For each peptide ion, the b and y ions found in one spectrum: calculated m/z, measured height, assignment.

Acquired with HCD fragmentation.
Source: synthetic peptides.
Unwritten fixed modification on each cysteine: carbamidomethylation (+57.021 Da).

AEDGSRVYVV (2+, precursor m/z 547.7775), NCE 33
118.086=250 = y1
201.087=350 = b2
217.155=190 = y2
308.638=30 = b6++
316.114=60 = b3
358.172=50 = b7++
439.704=40 = b8++
489.238=10 = b9++
616.269=140 = b6
635.388=30 = y5
715.337=270 = b7
722.420=50 = y6
779.441=400 = y7
878.400=729 = b8
894.468=999 = y8
977.469=300 = b9
1023.511=40 = y9

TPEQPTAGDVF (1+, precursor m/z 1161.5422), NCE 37
166.086=20 = y1
199.108=999 = b2
265.155=60 = y2
328.150=569 = b3
437.203=30 = y4
456.209=430 = b4
508.240=40 = y5
609.288=20 = y6
654.309=20 = b6
706.341=130 = y7
725.346=10 = b7
897.395=10 = b9

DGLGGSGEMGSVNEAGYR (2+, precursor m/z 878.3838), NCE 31
173.056=20 = b2
175.119=170 = y1
286.140=90 = b3
338.182=30 = y2
343.161=40 = b4
395.204=220 = y3
400.183=30 = b5
466.241=280 = y4
487.215=30 = b6
595.283=120 = y5
673.279=90 = b8
709.326=390 = y6
808.395=200 = y7
895.427=280 = y8
952.448=999 = y9
1083.489=719 = y10
1212.531=180 = y11
1269.553=420 = y12
1356.585=180 = y13
1413.606=80 = y14
1470.628=180 = y15

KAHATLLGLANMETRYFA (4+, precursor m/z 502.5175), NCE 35
200.139=30 = b2
237.123=130 = y2
255.145=30 = b5++
311.687=70 = b6++
326.203=10 = b10+++
337.198=50 = b3
368.229=110 = b7++
396.740=400 = b8++
400.187=20 = y3
408.235=50 = b4
453.282=619 = b9++
488.801=310 = b10++
509.283=70 = b5
545.822=170 = b11++
556.288=120 = y4
611.342=40 = b12++
622.367=170 = b6
657.336=999 = y5
735.451=130 = b7
786.378=629 = y6
792.473=519 = b8
804.438=40 = b15++
905.557=150 = b9
917.419=180 = y7
976.594=110 = b10
1031.462=40 = y8
1090.637=20 = b11

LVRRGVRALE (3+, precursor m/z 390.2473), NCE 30
148.060=999 = y1
263.185=333 = b4++
341.230=666 = b6++

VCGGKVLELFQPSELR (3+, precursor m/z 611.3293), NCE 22
175.119=10 = y1
260.106=130 = b2
288.203=40 = y2
301.169=190 = y5++
365.198=40 = y6++
422.223=30 = b8++
438.732=50 = y7++
478.765=160 = b9++
495.274=20 = y8++
504.278=30 = y4
552.299=190 = b10++
559.796=30 = y9++
601.330=999 = y5
616.329=360 = b11++
714.397=20 = b7
729.389=210 = y6
786.941=250 = y14++
843.439=60 = b8
866.956=80 = y15++
876.457=80 = y7
956.523=130 = b9
989.541=10 = y8
1103.592=90 = b10
1118.584=10 = y9
1231.650=50 = b11

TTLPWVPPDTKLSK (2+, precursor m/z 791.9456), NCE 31
147.113=10 = y1
203.103=50 = b2
234.145=20 = y2
347.229=10 = y3
413.239=20 = b4
443.256=50 = y8++
576.372=40 = y5
599.319=20 = b5
634.356=190 = y11++
690.898=20 = y12++
691.398=40 = y6
698.387=30 = b6
788.451=40 = y7
885.504=999 = y8
984.572=120 = y9
1170.652=30 = y10
1267.704=120 = y11

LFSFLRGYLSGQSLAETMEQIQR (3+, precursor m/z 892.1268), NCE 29
175.119=400 = y1
261.160=400 = b2
303.178=240 = y2
416.262=160 = y3
495.260=160 = b4
544.320=240 = y4
673.363=440 = y5
685.367=200 = b12++
728.883=440 = b13++
764.445=160 = b6
804.403=400 = y6
905.451=799 = y7
984.530=240 = b8
1034.494=799 = y8
1097.614=400 = b9
1105.531=999 = y9
1184.646=320 = b10
1207.610=320 = y21++
1241.668=240 = b11
1305.647=160 = y11
1369.726=200 = b12
1456.758=200 = b13
1569.842=240 = b14

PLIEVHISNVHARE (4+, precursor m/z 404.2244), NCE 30
148.060=30 = y1
211.144=420 = b2
256.632=350 = y4++
304.162=90 = y2
306.167=90 = y5++
324.228=120 = b3
345.203=160 = b6++
354.853=539 = y9+++
363.188=90 = y6++
375.199=789 = y3
387.876=260 = y10+++
401.745=50 = b7++
406.704=450 = y7++
413.900=20 = b11+++
430.890=110 = y11+++
445.261=60 = b8++
453.271=280 = b4
463.246=410 = y8++
468.585=390 = y12+++
502.282=120 = b9++
506.279=160 = y13+++
512.258=839 = y4
531.776=999 = y9++
551.816=20 = b10++
552.339=70 = b5
581.310=400 = y10++
611.326=120 = y5
645.831=490 = y11++
689.398=60 = b6
702.373=180 = y12++
725.369=160 = y6
812.401=819 = y7
889.514=20 = b8
925.485=400 = y8
1003.557=30 = b9
1062.544=50 = y9

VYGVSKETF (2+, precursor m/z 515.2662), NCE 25
166.086=90 = y1
263.139=390 = b2
267.134=30 = y2
320.160=140 = b3
419.229=40 = b4
432.727=10 = b8++
465.732=150 = y8++
506.261=30 = b5
524.271=40 = y4
611.304=260 = y5
710.372=60 = y6
763.398=20 = b7
767.393=999 = y7
864.446=50 = b8
930.457=190 = y8

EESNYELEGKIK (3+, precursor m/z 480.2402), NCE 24
147.113=50 = y1
223.160=40 = y4++
259.092=30 = b2
260.197=30 = y2
287.682=40 = y5++
344.224=110 = y6++
408.745=110 = y7++
445.313=100 = y4
490.277=390 = y8++
547.298=250 = y9++
574.356=200 = y5
590.814=999 = y10++
623.231=30 = b5
655.335=70 = y11++
687.440=170 = y6
752.273=20 = b6
816.483=50 = y7
979.546=20 = y8

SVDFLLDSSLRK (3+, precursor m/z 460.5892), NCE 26
147.113=10 = y1
187.108=170 = b2
295.685=20 = y5++
302.135=40 = b3
409.740=70 = y7++
416.298=10 = y3
466.282=150 = y8++
503.330=30 = y4
539.816=160 = y9++
590.362=130 = y5
597.330=999 = y10++
646.864=50 = y11++
705.389=280 = y6
818.473=270 = y7
931.557=80 = y8